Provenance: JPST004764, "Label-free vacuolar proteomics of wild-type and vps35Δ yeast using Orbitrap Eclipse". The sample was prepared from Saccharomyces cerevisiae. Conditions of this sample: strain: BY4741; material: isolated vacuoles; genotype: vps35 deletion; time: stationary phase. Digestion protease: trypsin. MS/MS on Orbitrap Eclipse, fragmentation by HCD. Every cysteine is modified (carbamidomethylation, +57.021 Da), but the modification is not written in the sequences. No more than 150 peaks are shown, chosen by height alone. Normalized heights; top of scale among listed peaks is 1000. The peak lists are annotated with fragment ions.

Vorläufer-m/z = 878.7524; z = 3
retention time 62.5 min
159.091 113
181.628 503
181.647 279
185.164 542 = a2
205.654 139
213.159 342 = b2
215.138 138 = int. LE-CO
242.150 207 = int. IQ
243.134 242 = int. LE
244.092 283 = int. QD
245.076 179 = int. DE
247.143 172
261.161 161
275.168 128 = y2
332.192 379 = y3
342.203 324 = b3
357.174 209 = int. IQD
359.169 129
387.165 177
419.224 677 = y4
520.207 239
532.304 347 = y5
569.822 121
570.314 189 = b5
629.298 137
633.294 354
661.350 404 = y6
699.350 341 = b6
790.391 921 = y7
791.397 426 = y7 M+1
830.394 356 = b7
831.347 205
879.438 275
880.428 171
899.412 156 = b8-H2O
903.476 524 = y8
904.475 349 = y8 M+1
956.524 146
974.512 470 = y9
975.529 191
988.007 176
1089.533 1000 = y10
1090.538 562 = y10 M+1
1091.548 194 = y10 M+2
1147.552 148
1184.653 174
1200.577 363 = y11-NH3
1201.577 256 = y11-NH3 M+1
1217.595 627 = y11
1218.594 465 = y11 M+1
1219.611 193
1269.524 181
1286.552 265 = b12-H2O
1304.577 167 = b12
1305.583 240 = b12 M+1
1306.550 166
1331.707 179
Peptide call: VLELDEMSNGSEIQDALEEISGQK (confidence 99%)
Mods: none | Elemental formula: C109H180N28O45S | Matched intensity: 72% | Backbone bonds with an ion: 16 of 23 | Protein: Glutaredoxin-2 (GRX2, P17695) | Residues: 84-107 | Taxon: Saccharomyces cerevisiae